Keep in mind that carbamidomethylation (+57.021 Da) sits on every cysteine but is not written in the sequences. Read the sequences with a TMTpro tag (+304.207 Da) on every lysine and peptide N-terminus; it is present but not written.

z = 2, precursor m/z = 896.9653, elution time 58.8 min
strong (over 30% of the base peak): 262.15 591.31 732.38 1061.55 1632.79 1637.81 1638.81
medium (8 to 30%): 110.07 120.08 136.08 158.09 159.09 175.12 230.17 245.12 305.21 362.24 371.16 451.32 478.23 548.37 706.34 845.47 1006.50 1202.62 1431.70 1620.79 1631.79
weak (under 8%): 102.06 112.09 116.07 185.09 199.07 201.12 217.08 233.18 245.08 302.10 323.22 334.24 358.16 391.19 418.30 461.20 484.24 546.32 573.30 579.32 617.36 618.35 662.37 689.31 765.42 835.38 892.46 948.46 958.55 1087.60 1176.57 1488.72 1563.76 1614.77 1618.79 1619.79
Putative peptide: GPSADLLEDLSESR
Confidence in the match: 99%
Chemical formula: C69[13C]7H126N18[15N]2O29
Monoisotopic mass: 1791.9175 Da
Intensity explained: 61%
Cleavages seen: 12 of 13
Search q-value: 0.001
Order not shown by the fragments: P2-S3
Assignments:
y1+: 175.12
y2+: 262.15
y3+: 391.19
y4+: 478.23
y5+: 591.31
y6+: 706.34
y7+: 835.38
y8+: 948.46
y9+: 1061.55
y10+: 1176.57
y13+: 1431.70
b1+: 362.24
b3+: 546.32
b4+: 617.36
b5+: 732.38
b6+: 845.47
b7+: 958.55
b8+: 1087.60
b9+: 1202.62
y1-NH3+: 158.09
y2-NH3+: 245.12
y4-NH3+: 461.20
y5-H2O+: 573.30
y6-NH3+: 689.31
a1+: 334.24
PS internal: 185.09
SE-H2O internal: 199.07
LS internal: 201.12
SE internal: 217.08
ED internal: 245.08
LED internal: 358.16
PSAD internal: 371.16
PSADL internal: 484.24
immonium E: 102.06
immonium R-NH3: 112.09
whole tag: 305.21

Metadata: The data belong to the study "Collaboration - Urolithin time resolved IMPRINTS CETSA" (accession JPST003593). The biological material was derived from Homo sapiens. Conditions of this sample: strain: HEK293; material: cells; fraction: 2. Digestion of the proteins employed trypsin. Instrument: Q Exactive; fragmentation: HCD.